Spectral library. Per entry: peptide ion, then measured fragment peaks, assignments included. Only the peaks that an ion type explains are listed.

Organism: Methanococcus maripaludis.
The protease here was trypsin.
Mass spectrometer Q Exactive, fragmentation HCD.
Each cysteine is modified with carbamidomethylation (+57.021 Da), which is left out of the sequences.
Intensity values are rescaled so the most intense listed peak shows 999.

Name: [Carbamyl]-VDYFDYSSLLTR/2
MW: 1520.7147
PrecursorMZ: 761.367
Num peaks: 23
115.0872 260 a1
120.0814 179 Imm-F
136.0762 999 Imm-Y
143.0821 230 b1
175.1194 264 y1
197.1288 58 int LT-H2O
215.1399 70 int LT
251.1035 144 int YS
258.1094 316 b2
276.1676 63 y2
279.0979 65 int DY
389.2508 93 y3
393.1771 92 a3
421.1718 163 b3
541.1934 70 int DYFD
589.3673 127 y5
676.4017 268 y6
839.4642 465 y7
954.4902 612 y8
1083.5504 66 y9-H2O
1101.5607 474 y9
1264.6217 76 y10
1379.6479 160 y11
Match confidence: probable

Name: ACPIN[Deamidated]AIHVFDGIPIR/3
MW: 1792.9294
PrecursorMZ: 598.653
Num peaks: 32
133.0439 75 Imm-C(cam)
175.1195 300 y1
183.1497 652 int PI-CO
204.0809 391 a2
209.1398 103 int HV-CO
211.1449 187 int PI
232.0756 565 b2
237.1353 131 int HV
286.1389 49 int DGI
288.2057 54 y2
322.1888 84 int AIH
326.1717 399 int PIN[Deamidated]
368.2300 146 y3-NH3
385.2569 346 y3
397.2097 641 int PIN[Deamidated]A
437.2155 110 int N[Deamidated]AIH
510.2935 176 int PIN[Deamidated]AI
521.6284 58 y14+++
527.2977 197 y9++
555.3624 850 y5
619.3581 156 y11++
647.3554 307 int PIN[Deamidated]AIH
670.3891 221 y6
676.8704 298 y12++
733.4130 156 y13++
781.9391 384 y14++
782.4426 432 y14++ 13C
817.4585 999 y7
916.5267 586 y8
1053.5840 853 y9
1166.6730 125 y10
1352.7321 166 y12
Match confidence: confident

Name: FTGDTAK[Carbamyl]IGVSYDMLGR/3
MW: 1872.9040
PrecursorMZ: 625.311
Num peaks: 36
129.1028 147 int GV-CO
136.0762 146 Imm-Y
143.1184 78 int IG-CO
157.0975 36 int GV
171.1135 109 int IG
175.1195 126 y1
221.1292 231 a2
223.1084 190 int SY-CO
232.1410 107 y2
249.1242 109 b2
251.1033 45 int SY
256.0936 34 int TGD-H2O
274.1040 63 int TGD
279.0986 34 int YD
328.1995 38 y3-NH3
344.1938 37 int TAK[Carbamyl]
345.1407 36 int GDTA
345.2254 97 y3
366.1309 89 int SYD
382.6844 38 b7++
421.1727 81 b4
476.2665 416 y4
522.2213 45 b5
575.2460 81 b6-H2O
591.2936 428 y5
593.2554 72 b6
747.3343 108 b7-NH3
754.3574 357 y6
764.3580 55 b7
823.3772 37 y7-H2O
841.3895 999 y7
917.4415 44 b9-NH3
940.4565 166 y8
979.4704 51 y9-H2O
997.4794 663 y9
1110.5652 200 y10
Match confidence: probable